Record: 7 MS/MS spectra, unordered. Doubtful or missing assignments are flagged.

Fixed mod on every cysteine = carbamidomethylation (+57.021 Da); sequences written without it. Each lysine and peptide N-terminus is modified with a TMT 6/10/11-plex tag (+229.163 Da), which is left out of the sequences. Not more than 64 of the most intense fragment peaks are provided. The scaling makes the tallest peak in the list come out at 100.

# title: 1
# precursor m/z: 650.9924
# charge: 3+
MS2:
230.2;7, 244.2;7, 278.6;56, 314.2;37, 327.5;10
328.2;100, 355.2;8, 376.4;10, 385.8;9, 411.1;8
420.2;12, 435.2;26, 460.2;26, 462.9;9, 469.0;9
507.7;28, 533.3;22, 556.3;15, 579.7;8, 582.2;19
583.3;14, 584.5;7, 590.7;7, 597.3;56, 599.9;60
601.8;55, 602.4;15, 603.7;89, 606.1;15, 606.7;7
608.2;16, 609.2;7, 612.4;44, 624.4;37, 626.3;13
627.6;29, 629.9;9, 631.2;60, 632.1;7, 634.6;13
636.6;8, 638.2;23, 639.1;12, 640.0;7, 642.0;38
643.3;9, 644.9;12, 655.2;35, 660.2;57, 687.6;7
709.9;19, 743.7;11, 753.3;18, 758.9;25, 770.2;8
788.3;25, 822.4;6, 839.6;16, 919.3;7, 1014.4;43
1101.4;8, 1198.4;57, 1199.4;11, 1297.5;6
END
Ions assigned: y10++ = 599.9, y5+ = 660.2, y10+ = 1198.4, b9-H3PO4++ = 597.3, b3-H3PO4++ = 278.6, y8+ = 1014.4, b4-H3PO4+ = 655.2, y8++ = 507.7, y3+ = 435.2, y6+ = 788.3, b11++ = 758.9, b8-H3PO4++ = 533.3, b11-H3PO4++ = 709.9, b8++ = 582.2, b4+ = 753.3, b3-H3PO4+ = 556.3, a3+ = 626.3, b6-H3PO4++ = 420.2, prec-H2O+++ = 644.9, y10+ iso1 = 1199.4, b3++ = 327.5, y6-H2O+ = 770.2, y9+ = 1101.4, b2++ = 244.2, b6-H2O+ = 919.3, y10-H2O++ = 590.7, a5+ = 822.4, y11+ = 1297.5
Plausible peptides:
1) RTS(ph)VPSPEQPQPYR | moderate, 65%
2) RT(ph)SVPSPEQPQPYR | very weak, 30%
The peaks do not settle the modification site.
Taxon: Homo sapiens

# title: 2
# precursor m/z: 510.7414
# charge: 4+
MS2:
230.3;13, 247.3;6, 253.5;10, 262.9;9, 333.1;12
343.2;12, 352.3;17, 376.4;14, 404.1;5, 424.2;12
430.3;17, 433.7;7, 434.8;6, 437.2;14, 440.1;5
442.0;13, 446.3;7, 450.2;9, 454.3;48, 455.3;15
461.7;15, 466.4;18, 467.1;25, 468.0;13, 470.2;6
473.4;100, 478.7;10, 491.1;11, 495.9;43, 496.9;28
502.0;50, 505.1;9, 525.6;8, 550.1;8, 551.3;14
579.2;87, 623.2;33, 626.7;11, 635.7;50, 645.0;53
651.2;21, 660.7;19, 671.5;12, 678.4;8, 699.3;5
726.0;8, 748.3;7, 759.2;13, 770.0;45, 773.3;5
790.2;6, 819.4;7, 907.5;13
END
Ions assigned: b8++ = 579.2, b9++ = 635.7, y6+ = 770.0, y5+ = 623.2, y11++ = 651.2, b6-H3PO4++ = 430.3, y3+ = 437.2, y4-NH3+ = 491.1, b9-H2O++ = 626.7
Plausible peptides:
1) RS(ph)SVFAAEIM(ox)DAFDR | weak, 50%
2) RSS(ph)VFAAEIM(ox)DAFDR | weak, 50%
The peaks do not settle the modification site.
Taxon: Homo sapiens

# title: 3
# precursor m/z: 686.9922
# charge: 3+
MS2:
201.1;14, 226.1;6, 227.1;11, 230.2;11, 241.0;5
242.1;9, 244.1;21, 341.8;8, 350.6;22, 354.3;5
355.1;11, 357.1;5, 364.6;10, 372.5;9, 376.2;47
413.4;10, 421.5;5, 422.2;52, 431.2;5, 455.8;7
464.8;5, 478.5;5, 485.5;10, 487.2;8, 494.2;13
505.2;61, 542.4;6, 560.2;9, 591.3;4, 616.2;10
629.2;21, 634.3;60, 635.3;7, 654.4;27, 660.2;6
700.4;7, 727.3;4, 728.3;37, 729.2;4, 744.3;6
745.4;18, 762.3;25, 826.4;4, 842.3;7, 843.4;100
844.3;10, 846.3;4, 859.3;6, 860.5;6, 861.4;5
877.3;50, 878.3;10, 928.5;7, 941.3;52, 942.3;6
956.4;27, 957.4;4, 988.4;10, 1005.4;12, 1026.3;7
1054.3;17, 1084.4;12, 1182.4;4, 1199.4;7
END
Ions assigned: b6-H3PO4+ = 843.4, y2+ = 505.2, y3+ = 634.3, b6-H3PO4++ = 422.2, b6+ = 941.3, y5+ = 877.3, y1+ = 376.2, b5-H3PO4+ = 728.3, prec-H3PO4+++ = 654.4, b7-H3PO4+ = 956.4, y4+ = 762.3, b4-H3PO4+ = 629.2, y4-NH3+ = 745.4, b7+ = 1054.3, y6-H2O++ = 494.2, b8-H3PO4+ = 1084.4, y6+ = 1005.4, b6-H3PO4+ iso1 = 844.3, y6-NH3+ = 988.4, b5-H3PO4++ or b4++ = 364.6, y5+ iso1 = 878.3, y3-H2O+ = 616.2, b3+ = 560.2, y2-H2O+ = 487.2, b12++ = 842.3, b9-H3PO4+ = 1199.4, y3+ iso1 = 635.3, y4-H2O+ = 744.3, y5-H2O+ = 859.3, b6+ iso1 = 942.3, b2+ = 431.2, b7-H3PO4+ iso1 = 957.4, b8+ = 1182.4, b4+ = 727.3, b5-H3PO4+ iso1 = 729.2, b5+ = 826.4
Plausible peptides:
1) SNES(ph)VDIQDQEEK | moderate, 70%
2) S(ph)NESVDIQDQEEK | very weak, 25%
The peaks do not settle the modification site.
Taxon: Homo sapiens

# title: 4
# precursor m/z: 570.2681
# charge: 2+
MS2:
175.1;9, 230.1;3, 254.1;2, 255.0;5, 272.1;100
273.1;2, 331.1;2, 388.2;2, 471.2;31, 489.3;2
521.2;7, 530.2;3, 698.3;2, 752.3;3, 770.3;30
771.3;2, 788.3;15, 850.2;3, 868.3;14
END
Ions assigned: y2+ = 272.1, b3-H2O+ = 471.2, b6-H3PO4+ = 770.3, b6+ = 868.3, y1+ = 175.1, y2-NH3+ = 255.0, b6-H2O+ = 850.2, y6+ = 752.3, y2-H2O+ = 254.1, b1+ = 331.1, b3+ = 489.3, b2+ = 388.2, b6-H3PO4+ iso1 = 771.3
Plausible peptides:
1) TGTPS(ph)DPR | weak, 55%
2) TGT(ph)PSDPR | weak, 40%
The peaks do not settle the modification site.
Taxon: Homo sapiens

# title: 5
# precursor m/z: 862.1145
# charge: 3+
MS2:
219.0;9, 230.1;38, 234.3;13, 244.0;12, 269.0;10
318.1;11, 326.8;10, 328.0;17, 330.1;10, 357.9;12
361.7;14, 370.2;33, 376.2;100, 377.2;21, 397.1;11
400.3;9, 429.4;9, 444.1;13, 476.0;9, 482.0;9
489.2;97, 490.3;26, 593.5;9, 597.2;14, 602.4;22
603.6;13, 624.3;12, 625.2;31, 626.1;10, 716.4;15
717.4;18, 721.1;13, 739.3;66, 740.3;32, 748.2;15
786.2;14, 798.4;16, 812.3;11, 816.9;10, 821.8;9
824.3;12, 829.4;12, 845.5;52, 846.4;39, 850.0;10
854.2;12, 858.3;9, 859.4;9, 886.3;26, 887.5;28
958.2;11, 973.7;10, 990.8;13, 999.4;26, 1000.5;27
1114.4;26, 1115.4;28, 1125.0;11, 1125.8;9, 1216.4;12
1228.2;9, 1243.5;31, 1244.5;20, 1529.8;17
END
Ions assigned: y1+ = 376.2, y2+ = 489.2, b5+ = 739.3, y5+ = 845.5, b5++ = 370.2, b5+ iso1 = 740.3, b4+ = 625.2, b9+ = 1243.5, b6+ or b14-H3PO4++ = 886.3, b7+ = 999.4, y2+ iso1 = 490.3, b8+ = 1114.4, y3+ = 602.4, y1+ iso1 = 377.2, b9+ iso1 = 1244.5, y4+ = 716.4, prec-H3PO4+++ = 829.4, b4+ iso1 = 626.1, y12++ = 850.0, b13-H3PO4++ = 821.8
Plausible peptides:
1) LGPQNFIDETS(ph)DIENLLK | moderate, 75%
2) LGPQNFIDET(ph)SDIENLLK | very weak, 25%
The peaks do not settle the modification site.
Taxon: Homo sapiens

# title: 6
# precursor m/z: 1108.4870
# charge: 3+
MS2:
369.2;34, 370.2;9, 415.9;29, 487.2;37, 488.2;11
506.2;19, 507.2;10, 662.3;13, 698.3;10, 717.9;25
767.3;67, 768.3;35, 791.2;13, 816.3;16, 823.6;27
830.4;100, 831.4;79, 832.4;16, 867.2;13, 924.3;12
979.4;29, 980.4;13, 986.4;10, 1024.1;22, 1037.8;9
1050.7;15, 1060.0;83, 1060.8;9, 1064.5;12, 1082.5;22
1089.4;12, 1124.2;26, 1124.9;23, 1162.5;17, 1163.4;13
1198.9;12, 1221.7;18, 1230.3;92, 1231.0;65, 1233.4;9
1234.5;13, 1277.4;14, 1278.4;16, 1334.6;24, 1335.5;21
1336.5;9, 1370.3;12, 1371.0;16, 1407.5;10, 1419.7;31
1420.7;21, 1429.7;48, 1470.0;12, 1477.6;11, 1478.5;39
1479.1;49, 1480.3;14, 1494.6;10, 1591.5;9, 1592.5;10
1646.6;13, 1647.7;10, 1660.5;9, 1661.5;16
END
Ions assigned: y8+ = 830.4, y24++ = 1230.3, b6-H3PO4+ = 767.3, b27++ = 1478.5, b3+ = 487.2, b6-H3PO4+ iso1 = 768.3, y3+ = 369.2, b8-H3PO4+ = 979.4, y8++ = 415.9, y16++ = 823.6, y22++ = 1124.2, y13+ = 1334.6, y20++ = 1024.1, y13+ iso1 = 1335.5, y4+ = 506.2, y11+ = 1162.5, y26++ = 1371.0, b10+ = 1277.4, y6+ = 662.3, y17++ = 867.2, b8-H3PO4+ iso1 = 980.4, y11+ iso1 = 1163.4, y18++ = 924.3, b12+ = 1477.6, b5+ = 698.3, b17-H2O++ = 986.4, b13+ iso1 = 1592.5, y3+ iso1 = 370.2, y12+ = 1233.4, b13+ = 1591.5
Plausible peptides:
1) AGEPNS(ph)PDAEEANSPDVTAGCDPAGVHPPR | very strong, 99%
Modified residues: phosphorylation on S6 | Calculated mass: 3322.4401 Da | Precursor error: -0.3 ppm | Matched intensity: 51% | Taxon: Homo sapiens | Order not shown by the fragments: A1-E3, P7-D8, A9-E10, E11-A12, P15-V17, G20-D22, P23-A24, G25-V26, P28-R30

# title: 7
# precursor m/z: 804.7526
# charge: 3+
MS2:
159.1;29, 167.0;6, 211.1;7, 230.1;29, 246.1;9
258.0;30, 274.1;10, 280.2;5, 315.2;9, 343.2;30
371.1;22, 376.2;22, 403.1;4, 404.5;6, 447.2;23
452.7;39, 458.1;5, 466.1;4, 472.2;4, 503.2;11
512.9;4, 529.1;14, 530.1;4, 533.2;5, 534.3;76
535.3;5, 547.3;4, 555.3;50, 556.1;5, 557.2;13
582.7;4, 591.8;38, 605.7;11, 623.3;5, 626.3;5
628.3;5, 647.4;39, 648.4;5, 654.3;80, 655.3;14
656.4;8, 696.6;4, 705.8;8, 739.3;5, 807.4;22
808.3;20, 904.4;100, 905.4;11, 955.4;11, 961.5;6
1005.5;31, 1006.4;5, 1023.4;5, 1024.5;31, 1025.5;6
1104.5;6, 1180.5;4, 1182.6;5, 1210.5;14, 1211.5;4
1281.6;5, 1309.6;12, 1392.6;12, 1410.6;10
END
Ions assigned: y6+ = 904.4, b4+ = 654.3, y3+ = 534.3, b3+ = 555.3, y6++ = 452.7, y4+ = 647.4, b8-H3PO4+ = 1024.5, y7+ = 1005.5, b1+ = 343.2, immonium W = 159.1, y2+ = 447.2, y1+ = 376.2, y5+ = 807.4, b9-H3PO4+ = 1210.5, b10-H3PO4+ = 1309.6, b9-H3PO4++ = 605.7, y6+ iso1 = 905.4, y7++ = 503.2, b7+ = 955.4, b11-H3PO4+ = 1410.6, a1+ = 315.2, b11-H3PO4++ = 705.8, y8+ = 1104.5, b8-H3PO4+ iso1 = 1025.5, y7+ iso1 = 1006.4, y4+ iso1 = 648.4, b3+ iso1 = 556.1, y3+ iso1 = 535.3, b9-H3PO4+ iso1 = 1211.5, b8-H3PO4++ = 512.9
Plausible peptides:
1) IPDVPGFS(ph)WVTPCISAK | very strong, 99%
Modified residues: phosphorylation on S8 | Calculated mass: 2411.2366 Da | Precursor error: -0.3 ppm | Matched intensity: 68% | Taxon: Homo sapiens | Order not shown by the fragments: P2-D3, P5-F7, S8-W9

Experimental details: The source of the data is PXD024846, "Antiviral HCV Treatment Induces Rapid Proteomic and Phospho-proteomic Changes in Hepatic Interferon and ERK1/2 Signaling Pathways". The sample was sourced from Homo sapiens. The data come from Orbitrap Fusion. Fragment masses are of low resolution, good to about 0.5 m/z.